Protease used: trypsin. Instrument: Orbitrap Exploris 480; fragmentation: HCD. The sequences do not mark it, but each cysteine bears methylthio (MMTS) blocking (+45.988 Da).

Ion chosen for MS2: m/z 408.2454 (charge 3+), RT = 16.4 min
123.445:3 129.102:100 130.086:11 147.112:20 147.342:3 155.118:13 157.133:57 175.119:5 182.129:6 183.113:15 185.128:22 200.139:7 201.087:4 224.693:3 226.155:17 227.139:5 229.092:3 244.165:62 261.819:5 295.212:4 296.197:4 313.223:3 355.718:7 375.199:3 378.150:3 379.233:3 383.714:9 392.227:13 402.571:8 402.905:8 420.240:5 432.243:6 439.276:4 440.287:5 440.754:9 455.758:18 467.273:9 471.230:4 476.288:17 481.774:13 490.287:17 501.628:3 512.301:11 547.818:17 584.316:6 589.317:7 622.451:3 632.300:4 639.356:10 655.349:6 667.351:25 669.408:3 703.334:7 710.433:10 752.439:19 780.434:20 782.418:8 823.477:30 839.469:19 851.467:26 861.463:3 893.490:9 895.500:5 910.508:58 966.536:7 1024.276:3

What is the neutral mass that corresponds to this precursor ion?
1221.714 Da, from (m/z − 1.00728) × 3.

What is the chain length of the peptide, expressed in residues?
Residues: 11.

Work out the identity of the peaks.
y1 +K 147.112; y2 +P 244.165; y4 +PV 440.287; y6 +NR 710.433; y6++ 355.718; y7 +E 839.469; y7++ 420.240; y8 +A 910.508; y8++ 455.758; y9++ +I 512.301; y10++ +A 547.818; b2 +KA 200.139; b3 +I 313.223; b7++ 392.227; b8++ +P 440.754; b9++ +V 490.287; y1-H2O 129.102; y1-NH3 130.086; y2-H2O 226.155; y2-NH3 227.139; y8-NH3 893.490; b2-H2O 182.129; b2-NH3 183.113; b3-H2O 295.212; b3-NH3 296.197; b7-NH3++ 383.714; b8-NH3++ 432.243; b9-NH3++ 481.774; precursor-NH3+++ 402.571; internal AI-CO 157.133; internal AI 185.128; internal AE 201.087; internal NRPV 467.273; internal AENR 471.230; precursor-NH3+++ M+1 402.905

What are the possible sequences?
KAIAENRPVPK, probability 0.99

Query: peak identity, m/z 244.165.
The ion observed at m/z 244.165 is y2. It represents the last 2 residues (PK), charge 1+.

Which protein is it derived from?
Glycosyltransferase (AXG93_2415s1120, A0A176VVU5), residues 238 to 248.

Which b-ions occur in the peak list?
b2, b3, b7, b8 and b9.